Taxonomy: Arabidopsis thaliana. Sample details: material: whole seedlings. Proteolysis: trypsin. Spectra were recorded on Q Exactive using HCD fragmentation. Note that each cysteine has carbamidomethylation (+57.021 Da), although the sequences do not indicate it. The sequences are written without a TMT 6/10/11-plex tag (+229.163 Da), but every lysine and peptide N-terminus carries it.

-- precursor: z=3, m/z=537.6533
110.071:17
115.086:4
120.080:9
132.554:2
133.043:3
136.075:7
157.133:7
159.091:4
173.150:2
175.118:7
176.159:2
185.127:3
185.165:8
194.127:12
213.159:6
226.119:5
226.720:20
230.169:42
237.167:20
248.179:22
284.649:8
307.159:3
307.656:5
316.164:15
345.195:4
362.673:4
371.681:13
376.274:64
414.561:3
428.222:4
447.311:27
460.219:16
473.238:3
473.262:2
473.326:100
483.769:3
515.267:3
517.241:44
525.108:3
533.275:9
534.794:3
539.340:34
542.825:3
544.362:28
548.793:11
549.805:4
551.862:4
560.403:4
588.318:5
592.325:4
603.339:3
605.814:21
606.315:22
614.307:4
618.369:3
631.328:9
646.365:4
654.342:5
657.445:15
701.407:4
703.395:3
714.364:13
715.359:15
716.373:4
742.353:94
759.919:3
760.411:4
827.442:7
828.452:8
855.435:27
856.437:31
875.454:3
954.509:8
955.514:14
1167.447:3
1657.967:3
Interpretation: DDGPQIVIAPK (secure)
Elemental formula: C67[13C]8H125N15[15N]2O21; Precursor error: -4.0 ppm; Explained intensity: 57%; Bond coverage: 9 of 10; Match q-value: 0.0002
Peaks accounted for:
157.13: internal-IA-CO
185.13: internal-IA
185.17: internal-IV-CO
213.16: internal-IV
226.12: internal-PQ
230.17: intact tag
237.17: y2 2+
345.20: b1
376.27: y1
460.22: b2
473.33: y2
517.24: b3
539.34: y8-NH3 2+
544.36: y3
657.45: y4
714.36: a5
742.35: b5
827.44: a6
855.44: b6
954.51: b7